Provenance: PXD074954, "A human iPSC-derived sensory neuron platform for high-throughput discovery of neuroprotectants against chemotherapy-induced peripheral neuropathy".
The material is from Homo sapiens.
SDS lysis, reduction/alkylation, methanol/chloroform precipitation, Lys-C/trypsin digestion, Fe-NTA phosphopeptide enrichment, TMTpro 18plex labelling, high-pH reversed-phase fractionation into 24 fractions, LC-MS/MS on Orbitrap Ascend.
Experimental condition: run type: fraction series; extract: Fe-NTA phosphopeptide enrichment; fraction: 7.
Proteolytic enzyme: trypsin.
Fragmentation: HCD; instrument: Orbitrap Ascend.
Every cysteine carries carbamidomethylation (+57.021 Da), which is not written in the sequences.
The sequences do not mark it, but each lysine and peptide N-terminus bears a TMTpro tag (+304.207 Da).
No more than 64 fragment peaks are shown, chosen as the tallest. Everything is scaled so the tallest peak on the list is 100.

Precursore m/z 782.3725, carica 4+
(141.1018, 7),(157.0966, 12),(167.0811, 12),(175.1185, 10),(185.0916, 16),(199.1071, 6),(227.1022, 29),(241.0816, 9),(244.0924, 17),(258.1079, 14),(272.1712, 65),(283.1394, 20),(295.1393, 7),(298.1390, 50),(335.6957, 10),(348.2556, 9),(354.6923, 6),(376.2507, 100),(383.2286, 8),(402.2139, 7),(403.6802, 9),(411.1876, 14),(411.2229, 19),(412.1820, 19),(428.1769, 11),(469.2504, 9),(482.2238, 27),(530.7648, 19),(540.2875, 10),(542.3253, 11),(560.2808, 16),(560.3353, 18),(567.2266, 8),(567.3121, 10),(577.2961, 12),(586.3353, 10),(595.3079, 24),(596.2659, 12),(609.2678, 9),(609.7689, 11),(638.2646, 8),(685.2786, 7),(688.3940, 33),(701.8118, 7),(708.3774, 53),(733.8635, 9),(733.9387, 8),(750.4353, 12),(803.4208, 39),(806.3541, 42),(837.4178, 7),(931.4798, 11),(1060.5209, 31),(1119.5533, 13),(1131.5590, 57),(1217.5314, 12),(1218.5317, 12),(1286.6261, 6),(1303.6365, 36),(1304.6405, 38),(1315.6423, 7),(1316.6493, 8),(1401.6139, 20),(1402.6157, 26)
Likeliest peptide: APSQDQEAPSPEALPSPGQEPAAGAS[Phospho]PR
Match confidence: firm, 99%
Could also be: none in contention
Modified residues: phosphorylation on S26
Molecular formula: C123[13C]7H206N35[15N]2O50P
Error: -0.6 ppm
Backbone bonds with an ion: 15 of 27
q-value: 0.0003
Protein match: Striated muscle preferentially expressed protein kinase (SPEG, Q15772)
Protein's organism: Homo sapiens
Annotated peaks: 157.0966 internal PS-CO | 167.0811 internal PS-H2O | 175.1185 y1+ | 185.0916 internal PS | 199.1071 internal PE-CO | 227.1022 internal PE | 244.0924 internal QD | 258.1079 internal QE | 272.1712 y2+ | 283.1394 internal PGQ | 298.1390 internal EAP | 348.2556 a1+ | 354.6923 y8-H3PO4++ | 376.2507 b1+ | 403.6802 y8++ | 411.1876 internal PSPE | 411.2229 internal PEAL | 412.1820 internal PGQE | 428.1769 internal PSQD | 469.2504 y5-H3PO4+ | 482.2238 internal PSPEA | 540.2875 y6-H3PO4+ | 542.3253 b3-H2O+ | 560.2808 y12-H3PO4++ | 560.3353 b3+ | 567.2266 y5+ | 595.3079 internal PSPEAL | 596.2659 internal PSPGQE | 609.2678 y12++ | 609.7689 y12++ isotope | 638.2646 y6+ | 685.2786 internal PSQDQE | 688.3940 b4+ | 708.3774 y8-H3PO4+ | 803.4208 b5+ | 806.3541 y8+ | 837.4178 y9-H3PO4+ | 931.4798 b6+ | 1060.5209 b7+ | 1119.5533 y12-H3PO4+ | 1131.5590 b8+ | 1217.5314 y12+ | 1218.5317 y12+ isotope | 1303.6365 y14-H3PO4+ | 1304.6405 y14-H3PO4+ isotope | 1315.6423 b10+ | 1316.6493 b10+ isotope | 1401.6139 y14+ | 1402.6157 y14+ isotope